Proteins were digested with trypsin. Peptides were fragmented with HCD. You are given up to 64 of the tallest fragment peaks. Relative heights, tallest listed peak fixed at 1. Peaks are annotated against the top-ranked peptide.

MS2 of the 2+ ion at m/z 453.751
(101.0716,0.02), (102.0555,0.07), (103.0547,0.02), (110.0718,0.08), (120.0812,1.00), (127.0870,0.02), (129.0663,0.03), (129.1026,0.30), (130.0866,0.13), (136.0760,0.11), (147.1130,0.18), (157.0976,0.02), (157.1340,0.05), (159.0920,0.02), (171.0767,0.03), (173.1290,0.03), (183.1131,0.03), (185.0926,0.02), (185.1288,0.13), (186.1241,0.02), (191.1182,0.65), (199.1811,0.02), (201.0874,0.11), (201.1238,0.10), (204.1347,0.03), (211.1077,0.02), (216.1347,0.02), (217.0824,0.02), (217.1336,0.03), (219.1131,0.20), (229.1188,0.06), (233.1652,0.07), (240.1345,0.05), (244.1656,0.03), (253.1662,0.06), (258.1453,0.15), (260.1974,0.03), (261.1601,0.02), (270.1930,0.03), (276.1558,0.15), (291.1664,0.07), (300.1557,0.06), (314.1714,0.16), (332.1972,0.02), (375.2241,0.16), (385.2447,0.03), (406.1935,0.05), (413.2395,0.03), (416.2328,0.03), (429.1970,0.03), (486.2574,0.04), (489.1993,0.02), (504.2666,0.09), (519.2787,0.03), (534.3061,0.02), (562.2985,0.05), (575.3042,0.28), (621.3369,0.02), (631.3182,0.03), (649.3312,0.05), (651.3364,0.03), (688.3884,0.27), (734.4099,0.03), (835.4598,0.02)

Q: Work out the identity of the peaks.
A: y1 +K = 147.1130; y2 +E = 276.1558; y3 +V = 375.2241; y4 +E = 504.2666; y5 +A = 575.3042; y6 +L = 688.3884; y7 +F = 835.4598; b2 +AF = 219.1131; b3 +L = 332.1972; y1-H2O = 129.1026; y1-NH3 = 130.0866; y2-H2O = 258.1453; y4-H2O = 486.2574; a2 = 191.1182; int(LA-CO) = 157.1340; int(LA) = 185.1288; int(AE) = 201.0874; int(EV-CO) = 201.1238; int(EV-H2O) = 211.1077; int(EV) = 229.1188; int(FL-CO) = 233.1652; int(FL) = 261.1601; int(AEV) = 300.1557; int(LAE) = 314.1714; int(LAEV) = 413.2395; int(AEVE) = 429.1970; immonium E = 102.0555; immonium F = 120.0812

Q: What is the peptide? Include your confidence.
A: AFLAEVEK
Reliability: 99%

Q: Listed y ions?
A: y1, y2, y3, y4, y5, y6 and y7.

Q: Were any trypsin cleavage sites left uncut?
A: Zero missed sites.